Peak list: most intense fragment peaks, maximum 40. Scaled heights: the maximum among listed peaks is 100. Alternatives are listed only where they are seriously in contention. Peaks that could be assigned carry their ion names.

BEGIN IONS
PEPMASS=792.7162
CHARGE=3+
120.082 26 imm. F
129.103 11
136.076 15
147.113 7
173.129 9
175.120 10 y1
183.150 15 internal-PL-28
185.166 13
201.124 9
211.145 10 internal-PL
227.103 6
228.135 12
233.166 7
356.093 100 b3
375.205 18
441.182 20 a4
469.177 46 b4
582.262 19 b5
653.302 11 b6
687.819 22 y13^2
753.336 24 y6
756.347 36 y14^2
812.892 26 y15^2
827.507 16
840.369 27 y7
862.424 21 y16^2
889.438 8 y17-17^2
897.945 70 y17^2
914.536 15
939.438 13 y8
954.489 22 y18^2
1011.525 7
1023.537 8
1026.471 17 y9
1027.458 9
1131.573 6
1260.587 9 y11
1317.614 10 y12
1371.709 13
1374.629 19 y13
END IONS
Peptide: C(pyrocam)DPLIAVLHGGPHSVSPC(cam)SFSR
Confidence in the match: moderate
Observed mass: 2375.127 Da

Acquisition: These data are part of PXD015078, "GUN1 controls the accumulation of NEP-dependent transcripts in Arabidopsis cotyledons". Sample origin: Arabidopsis thaliana. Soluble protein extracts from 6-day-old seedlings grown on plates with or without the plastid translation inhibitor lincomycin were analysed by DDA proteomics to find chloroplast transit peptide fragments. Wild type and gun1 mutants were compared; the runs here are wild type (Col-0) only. Recorded for this sample: strain: Col-0; genotype: wild type; material: seedlings (cotyledons); treatment: none (no lincomycin); time: 6 days after sowing; extract: soluble protein fraction. The enzyme used for digestion was trypsin. The experiment used Q Exactive as its mass spectrometer.